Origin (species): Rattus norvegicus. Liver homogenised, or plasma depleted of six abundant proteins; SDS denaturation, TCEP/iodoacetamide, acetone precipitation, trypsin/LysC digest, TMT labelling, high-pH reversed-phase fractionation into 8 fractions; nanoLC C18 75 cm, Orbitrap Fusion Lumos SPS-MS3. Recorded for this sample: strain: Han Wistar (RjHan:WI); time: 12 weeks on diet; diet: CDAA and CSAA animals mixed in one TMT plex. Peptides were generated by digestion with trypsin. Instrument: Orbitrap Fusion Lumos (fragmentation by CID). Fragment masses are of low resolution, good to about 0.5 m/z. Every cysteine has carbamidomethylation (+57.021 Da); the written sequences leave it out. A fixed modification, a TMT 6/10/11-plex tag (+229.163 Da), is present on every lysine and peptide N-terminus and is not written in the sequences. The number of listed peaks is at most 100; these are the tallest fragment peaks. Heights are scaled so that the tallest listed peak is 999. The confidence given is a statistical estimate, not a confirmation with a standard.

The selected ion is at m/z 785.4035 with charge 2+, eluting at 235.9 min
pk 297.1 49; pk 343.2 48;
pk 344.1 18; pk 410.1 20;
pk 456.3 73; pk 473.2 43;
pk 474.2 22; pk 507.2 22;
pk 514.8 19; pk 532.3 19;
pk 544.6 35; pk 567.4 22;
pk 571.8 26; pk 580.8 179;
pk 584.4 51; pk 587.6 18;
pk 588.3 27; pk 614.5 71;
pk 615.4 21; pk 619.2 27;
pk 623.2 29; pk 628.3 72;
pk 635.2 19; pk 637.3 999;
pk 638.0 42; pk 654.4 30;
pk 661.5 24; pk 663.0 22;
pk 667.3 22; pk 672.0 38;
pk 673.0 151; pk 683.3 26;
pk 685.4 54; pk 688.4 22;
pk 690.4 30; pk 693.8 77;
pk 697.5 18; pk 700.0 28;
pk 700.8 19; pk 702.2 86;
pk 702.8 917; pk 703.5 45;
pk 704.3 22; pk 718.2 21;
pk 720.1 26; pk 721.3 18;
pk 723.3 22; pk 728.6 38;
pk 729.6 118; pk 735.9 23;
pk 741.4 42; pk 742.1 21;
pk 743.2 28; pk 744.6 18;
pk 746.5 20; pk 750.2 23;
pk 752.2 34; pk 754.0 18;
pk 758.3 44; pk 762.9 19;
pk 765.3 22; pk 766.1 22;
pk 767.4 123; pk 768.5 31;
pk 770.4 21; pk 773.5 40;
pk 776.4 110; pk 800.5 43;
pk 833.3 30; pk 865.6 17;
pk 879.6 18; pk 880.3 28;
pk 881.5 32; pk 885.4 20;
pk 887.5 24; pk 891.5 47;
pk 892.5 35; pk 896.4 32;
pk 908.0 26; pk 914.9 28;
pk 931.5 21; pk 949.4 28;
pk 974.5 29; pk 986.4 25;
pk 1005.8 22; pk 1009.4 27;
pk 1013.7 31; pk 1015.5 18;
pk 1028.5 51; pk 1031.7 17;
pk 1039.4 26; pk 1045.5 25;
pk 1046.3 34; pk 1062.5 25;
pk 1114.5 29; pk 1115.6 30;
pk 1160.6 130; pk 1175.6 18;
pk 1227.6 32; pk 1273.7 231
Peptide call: IIGATDSSGELMF [fairly high, 90%]
Calculated monoisotopic mass: 1568.7959 Da | Error: -2.2 ppm | Intensity explained: 17% | Bonds covered: 9 of 12 | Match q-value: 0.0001 | Observed mass: 1568.792 Da | Order not fixed by the main ion series: G3-A4, G9-E10, M12-F13
Fragment ions:
1273.7 → b11
1160.6 → b10
776.4 → p-H2O++
456.3 → b2
685.4 → b5
584.4 → b4
297.1 → y2
343.2 → b1
800.5 → b6
1227.6 → y12
1114.5 → y11
974.5 → b8
683.3 → y6
986.4 → y9
887.5 → b7
770.4 → y7